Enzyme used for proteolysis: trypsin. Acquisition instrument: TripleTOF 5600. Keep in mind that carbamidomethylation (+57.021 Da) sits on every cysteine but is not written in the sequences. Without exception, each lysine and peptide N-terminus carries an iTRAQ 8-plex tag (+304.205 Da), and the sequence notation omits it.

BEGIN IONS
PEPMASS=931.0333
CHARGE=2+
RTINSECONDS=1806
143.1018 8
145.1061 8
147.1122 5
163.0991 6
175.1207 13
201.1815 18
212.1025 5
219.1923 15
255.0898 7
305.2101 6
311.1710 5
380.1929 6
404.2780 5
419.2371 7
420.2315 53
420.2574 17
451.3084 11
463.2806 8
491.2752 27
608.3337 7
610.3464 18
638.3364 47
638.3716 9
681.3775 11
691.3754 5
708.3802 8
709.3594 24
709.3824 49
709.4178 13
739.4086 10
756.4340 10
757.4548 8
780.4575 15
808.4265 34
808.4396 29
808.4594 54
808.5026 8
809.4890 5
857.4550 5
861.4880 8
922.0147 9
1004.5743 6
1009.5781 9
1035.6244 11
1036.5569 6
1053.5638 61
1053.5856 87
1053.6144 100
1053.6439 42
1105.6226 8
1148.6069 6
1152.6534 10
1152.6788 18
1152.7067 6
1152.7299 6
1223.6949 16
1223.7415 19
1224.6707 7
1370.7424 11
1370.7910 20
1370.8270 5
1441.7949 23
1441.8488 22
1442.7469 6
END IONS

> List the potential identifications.
DAFAVPVTPNVSLAR
Conf.: very strong, 99%
Lower-ranked matches: none found

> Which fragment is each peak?
175.1207,y1
756.4340,y7
1053.6144,y10
1152.6788,y11
1223.6949,y12
1370.7910,y13
1441.7949,y14
420.2315,b1
491.2752,b2
638.3364,b3
709.3824,b4
808.4594,b5
1004.5743,b7
1105.6226,b8
739.4086,y7-NH3
691.3754,b4-H2O
463.2806,a2
610.3464,a3
780.4575,a5
922.0147,parent-H2O++
212.1025,internal PN
311.1710,internal PNV

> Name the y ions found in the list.
y1, y7, y10, y11, y12, y13 and y14.

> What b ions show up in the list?
b1, b2, b3, b4, b5, b7 and b8.